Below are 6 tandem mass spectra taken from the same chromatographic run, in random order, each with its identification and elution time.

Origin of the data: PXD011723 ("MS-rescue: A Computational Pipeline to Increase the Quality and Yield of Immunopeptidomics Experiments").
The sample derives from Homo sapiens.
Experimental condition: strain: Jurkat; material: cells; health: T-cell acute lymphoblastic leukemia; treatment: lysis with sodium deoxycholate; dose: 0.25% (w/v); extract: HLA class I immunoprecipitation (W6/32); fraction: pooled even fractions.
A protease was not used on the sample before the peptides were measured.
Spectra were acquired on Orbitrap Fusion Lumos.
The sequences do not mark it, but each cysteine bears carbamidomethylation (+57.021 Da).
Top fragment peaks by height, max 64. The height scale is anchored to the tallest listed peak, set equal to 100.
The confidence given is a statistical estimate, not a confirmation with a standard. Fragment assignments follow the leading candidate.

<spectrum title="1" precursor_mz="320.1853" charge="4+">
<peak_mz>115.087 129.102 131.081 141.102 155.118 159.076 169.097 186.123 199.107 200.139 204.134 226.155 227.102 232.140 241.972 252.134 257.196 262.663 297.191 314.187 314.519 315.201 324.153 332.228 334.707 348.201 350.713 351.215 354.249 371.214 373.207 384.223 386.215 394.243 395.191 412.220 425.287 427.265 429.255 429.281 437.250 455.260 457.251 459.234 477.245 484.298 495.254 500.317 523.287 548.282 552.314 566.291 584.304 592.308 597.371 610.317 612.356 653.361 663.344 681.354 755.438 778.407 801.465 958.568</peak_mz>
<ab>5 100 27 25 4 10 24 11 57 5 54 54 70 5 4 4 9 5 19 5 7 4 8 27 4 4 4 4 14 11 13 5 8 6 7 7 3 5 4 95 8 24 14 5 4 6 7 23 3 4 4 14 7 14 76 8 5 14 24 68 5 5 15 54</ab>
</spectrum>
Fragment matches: y2 +KG at 204.134, y3 +K at 332.228, y4 +P at 429.281, y5 +A at 500.317, y6 +P at 597.371, y7²⁺ +A at 334.707, y8 +S at 755.438, y11³⁺ +PAK at 351.215, b2 +PE at 227.102, b3 +P at 324.153, b4 +A at 395.191, b5 +K at 523.287, b6 +S at 610.317, b7 +A at 681.354, b8 +P at 778.407, y2-H2O at 186.123, y3-NH3 at 315.201, b6-H2O at 592.308, b7-H2O at 663.344, a2 at 199.107, a7 at 653.361, internal-SA-CO at 131.081, internal-PA-CO at 141.102, internal-SA at 159.076, internal-PA at 169.097, internal-AK at 200.139, internal-PK at 226.155, internal-KK at 257.196, internal-PAK at 297.191, internal-PKK at 354.249, internal-PAKS at 384.223, internal-PAPK at 394.243, internal-APKK at 425.287, internal-PAKSA at 455.260, internal-PAKSAP at 552.314
Top candidate: PEPAKSAPAPKKG
ID confidence: very high
Eluted at 21.3 min

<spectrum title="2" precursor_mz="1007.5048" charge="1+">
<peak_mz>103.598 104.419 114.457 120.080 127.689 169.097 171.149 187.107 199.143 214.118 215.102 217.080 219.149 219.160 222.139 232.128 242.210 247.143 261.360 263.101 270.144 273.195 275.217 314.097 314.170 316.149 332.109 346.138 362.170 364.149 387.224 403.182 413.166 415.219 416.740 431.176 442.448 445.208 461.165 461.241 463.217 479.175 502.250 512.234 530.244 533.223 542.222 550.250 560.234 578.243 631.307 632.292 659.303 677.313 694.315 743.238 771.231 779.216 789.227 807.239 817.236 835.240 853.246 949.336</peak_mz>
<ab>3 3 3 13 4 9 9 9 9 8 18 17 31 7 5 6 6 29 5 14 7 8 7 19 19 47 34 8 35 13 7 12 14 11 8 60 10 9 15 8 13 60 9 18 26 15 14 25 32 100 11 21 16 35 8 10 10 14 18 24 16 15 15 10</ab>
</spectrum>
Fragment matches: y2 +NV at 232.128, b2 +VF at 247.143, b3 +D at 362.170, b4 +T at 463.217, b5 +D at 578.243, b6 +V at 677.313, y2-H2O at 214.118, b4-H2O at 445.208, b5-H2O at 560.234, b6-H2O at 659.303, a2 at 219.149, a5 at 550.250, internal-DTD-H2O at 314.097, internal-DVV at 314.170, internal-TDV at 316.149, internal-DTD at 332.109, internal-FDT-H2O at 346.138, internal-FDT at 364.149, internal-TDVV at 415.219, internal-DTDV at 431.176, internal-FDTD at 479.175, F immonium at 120.080
Top candidate: VFDTDVVNV
ID confidence: very high
Eluted at 77.4 min

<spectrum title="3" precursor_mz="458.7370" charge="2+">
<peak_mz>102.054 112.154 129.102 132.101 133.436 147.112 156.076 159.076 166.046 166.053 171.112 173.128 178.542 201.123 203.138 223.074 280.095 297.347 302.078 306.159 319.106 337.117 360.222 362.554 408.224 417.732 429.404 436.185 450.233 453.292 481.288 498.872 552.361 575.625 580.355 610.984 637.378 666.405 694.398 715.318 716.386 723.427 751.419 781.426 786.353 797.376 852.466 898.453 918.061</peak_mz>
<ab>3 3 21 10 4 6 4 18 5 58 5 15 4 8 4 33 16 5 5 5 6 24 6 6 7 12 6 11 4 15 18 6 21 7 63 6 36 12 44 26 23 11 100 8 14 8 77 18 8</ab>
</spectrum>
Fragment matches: y1 +M[+15.9949] at 166.053, y2 +G at 223.074, y3 +G at 280.095, y4 +G at 337.117, y5 +V at 436.185, b5 at 481.288, b6 +V at 580.355, b7 +G at 637.378, b8 +G at 694.398, b9 +G at 751.419, y1-CH4SO at 102.054, y2-CH4SO at 159.076, y4-H2O at 319.106, a5 at 453.292, a6 at 552.361, a8 at 666.405, a9 at 723.427, internal-GI at 171.112
Top candidate: GPRGIVGGGM[+15.9949]
ID confidence: very high
Eluted at 31.4 min

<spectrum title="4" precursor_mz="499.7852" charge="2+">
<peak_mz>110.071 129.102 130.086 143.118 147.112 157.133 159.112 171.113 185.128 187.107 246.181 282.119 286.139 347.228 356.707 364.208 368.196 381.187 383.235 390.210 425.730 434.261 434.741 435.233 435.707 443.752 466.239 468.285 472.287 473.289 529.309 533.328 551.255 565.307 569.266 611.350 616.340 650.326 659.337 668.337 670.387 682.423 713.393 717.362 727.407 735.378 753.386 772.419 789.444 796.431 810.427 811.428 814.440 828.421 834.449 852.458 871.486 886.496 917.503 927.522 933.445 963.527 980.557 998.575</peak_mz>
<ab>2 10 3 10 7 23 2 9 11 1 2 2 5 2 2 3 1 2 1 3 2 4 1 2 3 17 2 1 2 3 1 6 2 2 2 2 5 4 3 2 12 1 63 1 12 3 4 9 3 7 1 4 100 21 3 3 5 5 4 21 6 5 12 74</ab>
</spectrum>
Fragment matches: y1 +K at 147.112, y2 +V at 246.181, y3 +T at 347.228, y4 +S at 434.261, y5 +V at 533.328, y6 +H at 670.387, y7 +G at 727.407, y7²⁺ at 364.208, y8 +S at 814.440, y9 +L at 927.522, b2 +AL at 185.128, b5 +SGH at 466.239, b6 +V at 565.307, b8 +ST at 753.386, b9 +V at 852.458, y1-H2O at 129.102, y1-NH3 at 130.086, y8-H2O at 796.431, b8-H2O at 735.378, b9-H2O at 834.449, a2 at 157.133, internal-VS-CO at 159.112, internal-VS at 187.107, internal-SGH at 282.119, internal-SGHV at 381.187, H immonium at 110.071
Top candidate: ALSGHVSTVK
ID confidence: very high
Eluted at 26.8 min

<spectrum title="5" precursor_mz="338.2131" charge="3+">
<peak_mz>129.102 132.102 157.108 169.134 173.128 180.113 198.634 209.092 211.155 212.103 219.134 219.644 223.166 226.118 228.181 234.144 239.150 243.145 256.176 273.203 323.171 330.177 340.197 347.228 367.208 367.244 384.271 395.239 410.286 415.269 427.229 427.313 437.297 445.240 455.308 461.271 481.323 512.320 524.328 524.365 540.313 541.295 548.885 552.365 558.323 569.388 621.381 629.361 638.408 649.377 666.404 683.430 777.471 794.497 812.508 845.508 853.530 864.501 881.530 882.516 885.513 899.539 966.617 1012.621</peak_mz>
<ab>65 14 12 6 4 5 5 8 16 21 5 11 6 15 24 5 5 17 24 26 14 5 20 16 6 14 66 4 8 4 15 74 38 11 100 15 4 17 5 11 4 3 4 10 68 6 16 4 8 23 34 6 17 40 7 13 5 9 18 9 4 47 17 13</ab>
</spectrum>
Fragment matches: y1 +L at 132.102, y2 +S at 219.134, y3 +K at 347.228, y4 +N at 461.271, y5 +P at 558.323, y6 +A at 629.361, b2 +RV at 256.176, b3 +K at 384.271, b4 +A at 455.308, b5 +P at 552.365, b6 +N at 666.404, b7 +K at 794.497, b8 +S at 881.530, y5-H2O at 540.313, y5-NH3 at 541.295, b2-NH3 at 239.150, b3-NH3 at 367.244, b4-H2O at 437.297, b4-NH3²⁺ at 219.644, b6-NH3 at 649.377, b7-NH3 at 777.471, b8-NH3 at 864.501, a2 at 228.181, a4 at 427.313, a5 at 524.365, a6 at 638.408, a8 at 853.530, p at 1012.621, internal-PN at 212.103, internal-NK at 243.145, internal-NKS at 330.177, internal-PNK at 340.197, internal-PNKS at 427.229
Top candidate: RVKAPNKSL
ID confidence: very high
Eluted at 24.3 min

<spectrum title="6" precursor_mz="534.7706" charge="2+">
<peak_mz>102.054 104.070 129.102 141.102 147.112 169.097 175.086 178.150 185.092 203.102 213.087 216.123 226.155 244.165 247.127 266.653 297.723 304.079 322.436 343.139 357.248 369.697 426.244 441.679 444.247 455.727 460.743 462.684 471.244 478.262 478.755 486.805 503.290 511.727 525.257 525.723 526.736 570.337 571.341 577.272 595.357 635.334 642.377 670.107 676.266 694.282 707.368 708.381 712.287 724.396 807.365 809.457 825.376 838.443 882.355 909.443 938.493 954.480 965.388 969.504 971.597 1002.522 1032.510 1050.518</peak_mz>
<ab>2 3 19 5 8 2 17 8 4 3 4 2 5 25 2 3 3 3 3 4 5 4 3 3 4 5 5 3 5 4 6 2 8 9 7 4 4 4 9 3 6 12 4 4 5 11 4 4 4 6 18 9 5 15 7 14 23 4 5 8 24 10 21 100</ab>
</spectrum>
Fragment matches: y1 +K at 147.112, y2 +P at 244.165, y3 +L at 357.248, y5 +HT at 595.357, y6 +E at 724.396, y7 +N at 838.443, b6 at 712.287, b7 +L at 825.376, y1-H2O at 129.102, y2-H2O at 226.155, y6-NH3 at 707.368, b2-H2O at 213.087, b6-H2O at 694.282, b7-H2O at 807.365, a1 at 102.054, a2 at 203.102
Top candidate: ETNEHTLPK
ID confidence: very high
Eluted at 25.2 min